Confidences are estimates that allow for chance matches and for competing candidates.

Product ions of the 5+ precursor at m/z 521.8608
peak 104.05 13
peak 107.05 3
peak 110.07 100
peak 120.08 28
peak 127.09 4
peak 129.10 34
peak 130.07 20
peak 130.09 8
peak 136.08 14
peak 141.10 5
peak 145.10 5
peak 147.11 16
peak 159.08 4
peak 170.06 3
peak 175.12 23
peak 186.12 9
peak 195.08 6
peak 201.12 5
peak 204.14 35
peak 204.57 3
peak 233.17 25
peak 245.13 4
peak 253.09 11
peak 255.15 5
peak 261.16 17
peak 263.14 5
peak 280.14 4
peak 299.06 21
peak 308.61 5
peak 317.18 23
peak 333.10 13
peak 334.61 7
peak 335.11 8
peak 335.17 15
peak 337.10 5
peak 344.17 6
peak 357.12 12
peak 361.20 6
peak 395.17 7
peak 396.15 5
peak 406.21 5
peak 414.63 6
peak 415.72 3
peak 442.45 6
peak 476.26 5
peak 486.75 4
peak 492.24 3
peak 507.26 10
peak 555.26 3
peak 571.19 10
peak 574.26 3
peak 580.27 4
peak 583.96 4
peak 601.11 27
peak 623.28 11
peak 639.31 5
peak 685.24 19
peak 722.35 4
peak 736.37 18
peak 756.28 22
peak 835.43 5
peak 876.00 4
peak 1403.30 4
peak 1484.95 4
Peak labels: immonium H = 110.07, y2 = 204.14, y1-18 = 129.10, y1 = 147.11, y3 = 335.17, immonium M = 104.05, b6 = 623.28, y5 = 507.26, y2-18 = 186.12, y1-17 = 130.09, b4 = 395.17, y4 = 406.21, b8 = 835.43, y5-18^2 = 245.13, b7 = 722.35, b9^2 = 486.75, b3 = 280.14
Possible identities:
#1 AAHDIDVIHWLANSHSTMVTAMGK (confidence 90%)
PTMs: none
Intensity explained: 39%
Residues whose order the peaks leave open: A1-H3, I5-D6, W10-V19

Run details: Sample conditions: material: cell pellet. The protein sample was treated with trypsin for digestion. The mass spectrometer used for acquisition was Q Exactive.